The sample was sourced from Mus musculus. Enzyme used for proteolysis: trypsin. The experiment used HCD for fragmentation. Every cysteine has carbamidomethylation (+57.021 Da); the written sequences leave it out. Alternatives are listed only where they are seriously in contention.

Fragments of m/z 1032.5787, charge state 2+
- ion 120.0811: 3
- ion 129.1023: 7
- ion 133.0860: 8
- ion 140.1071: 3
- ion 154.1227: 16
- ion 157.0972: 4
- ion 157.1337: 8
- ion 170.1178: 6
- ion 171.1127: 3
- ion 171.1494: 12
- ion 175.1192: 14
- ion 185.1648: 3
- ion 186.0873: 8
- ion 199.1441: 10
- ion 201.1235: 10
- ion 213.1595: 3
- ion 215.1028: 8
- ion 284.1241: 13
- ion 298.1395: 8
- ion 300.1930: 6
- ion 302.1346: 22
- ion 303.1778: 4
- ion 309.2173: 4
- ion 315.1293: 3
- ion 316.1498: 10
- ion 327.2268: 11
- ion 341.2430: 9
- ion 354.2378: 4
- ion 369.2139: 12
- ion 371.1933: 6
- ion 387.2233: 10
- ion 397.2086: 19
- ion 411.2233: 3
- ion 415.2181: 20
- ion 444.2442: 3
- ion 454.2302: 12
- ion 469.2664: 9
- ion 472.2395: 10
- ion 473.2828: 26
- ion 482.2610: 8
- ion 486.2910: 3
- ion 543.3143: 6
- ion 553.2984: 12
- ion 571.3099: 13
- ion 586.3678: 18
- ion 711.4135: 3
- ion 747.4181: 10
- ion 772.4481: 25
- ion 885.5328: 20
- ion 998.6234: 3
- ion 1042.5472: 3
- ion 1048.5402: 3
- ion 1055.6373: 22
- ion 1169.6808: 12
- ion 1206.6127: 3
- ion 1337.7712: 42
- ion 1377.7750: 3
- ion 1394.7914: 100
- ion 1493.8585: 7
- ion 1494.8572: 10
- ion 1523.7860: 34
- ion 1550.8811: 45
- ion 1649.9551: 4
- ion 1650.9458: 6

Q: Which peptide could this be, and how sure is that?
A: VDSLVGVGPANGLLWIGLQR, 99%

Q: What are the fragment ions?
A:
ion	m/z
y1	175.12
y2	303.18
y4	473.28
y5	586.37
y6	772.45
y7	885.53
y8	998.62
y9	1055.64
y10	1169.68
y12	1337.77
y13	1394.79
y14	1493.86
y15	1550.88
y16	1649.96
b2	215.10
b3	302.13
b4	415.22
b6	571.31
y13-NH3	1377.78
b3-H2O	284.12
b4-H2O	397.21
b6-H2O	553.30
b12-H2O	1048.54
a4	387.22
a6	543.31
internal VG-CO	129.10
internal VG	157.10
internal GL	171.11
internal LV-CO	185.16
internal AN	186.09
internal SL	201.12
internal LV	213.16
internal DSL-H2O	298.14
internal SLV	300.19
internal DSL	316.15
y14 13C	1494.86
y16 13C	1650.95

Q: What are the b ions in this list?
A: b2, b3, b4 and b6.